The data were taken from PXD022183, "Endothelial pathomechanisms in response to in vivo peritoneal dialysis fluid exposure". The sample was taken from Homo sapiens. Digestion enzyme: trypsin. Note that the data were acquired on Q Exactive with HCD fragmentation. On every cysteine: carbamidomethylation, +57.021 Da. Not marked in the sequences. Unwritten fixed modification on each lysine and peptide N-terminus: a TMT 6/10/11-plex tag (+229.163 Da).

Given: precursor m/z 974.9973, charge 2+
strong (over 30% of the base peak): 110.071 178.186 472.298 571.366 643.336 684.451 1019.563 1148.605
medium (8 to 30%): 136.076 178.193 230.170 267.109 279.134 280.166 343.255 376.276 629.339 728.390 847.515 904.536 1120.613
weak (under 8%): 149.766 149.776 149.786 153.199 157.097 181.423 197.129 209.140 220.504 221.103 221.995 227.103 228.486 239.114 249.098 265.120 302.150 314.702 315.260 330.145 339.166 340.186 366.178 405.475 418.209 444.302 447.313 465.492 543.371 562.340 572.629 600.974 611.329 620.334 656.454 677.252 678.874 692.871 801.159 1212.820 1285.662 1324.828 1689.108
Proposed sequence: IEVLYGDEHVAQSPY (confidence 99%)
Modifications: only the fixed ones; Chemical formula: C86[13C]4H134N19[15N]O28; Backbone bonds with an ion: 12 of 14; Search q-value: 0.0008; Order not fixed by the main ion series: Q12-S13, P14-Y15
Labelled peaks:
* 1148.605 = b8
* 110.071 = imm(H)
* 1019.563 = b7
* 684.451 = b4
* 643.336 = b9++
* 472.298 = b2
* 571.366 = b3
* 279.134 = y2
* 230.170 = cleaved tag
* 847.515 = b5
* 267.109 = int. EH
* 1120.613 = a8
* 343.255 = b1
* 904.536 = b6
* 136.076 = imm(Y)
* 728.390 = b11++
* 1285.662 = b9
* 543.371 = a3
* 315.260 = a1
* 692.871 = b10++
* 444.302 = a2
* 249.098 = int. EH-H2O
* 656.454 = a4
* 366.178 = int. EHV
* 239.114 = int. EH-CO